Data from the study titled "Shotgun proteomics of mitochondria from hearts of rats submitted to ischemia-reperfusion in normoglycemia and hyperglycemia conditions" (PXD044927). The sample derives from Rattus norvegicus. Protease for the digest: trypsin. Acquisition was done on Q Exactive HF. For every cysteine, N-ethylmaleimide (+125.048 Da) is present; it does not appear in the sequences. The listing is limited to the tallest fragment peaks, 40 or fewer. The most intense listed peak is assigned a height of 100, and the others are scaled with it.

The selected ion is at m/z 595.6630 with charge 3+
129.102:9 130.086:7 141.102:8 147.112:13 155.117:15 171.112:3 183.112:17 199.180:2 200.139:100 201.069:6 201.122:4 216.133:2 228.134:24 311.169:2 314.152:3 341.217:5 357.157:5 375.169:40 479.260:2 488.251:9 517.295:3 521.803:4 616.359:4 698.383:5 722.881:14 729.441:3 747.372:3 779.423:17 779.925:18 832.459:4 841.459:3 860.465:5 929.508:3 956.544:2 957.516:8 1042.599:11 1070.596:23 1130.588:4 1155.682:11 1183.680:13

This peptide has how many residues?
The peptide has 15 residues.

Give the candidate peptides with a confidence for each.
NILGGTVFREPIICK (prob. 0.99)

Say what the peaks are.
a2 200.139, y2 375.169, b2 228.134, y13²⁺ isotope 779.925, int. TV-H2O 183.112, y13²⁺ 779.423, y12²⁺ 722.881, y1 147.112, y1-H2O 129.102, y3 488.251, y1-NH3 130.086, y2-H2O 357.157, y5 698.383, b3 341.217, y8 1130.588, int. TV 201.122, int. LG 171.112

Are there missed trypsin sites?
The sequence shows 1: after R9.

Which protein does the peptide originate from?
Isocitrate dehydrogenase [NADP], mitochondrial (Idh2, P56574), residues 141 to 155.

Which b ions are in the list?
b2 and b3.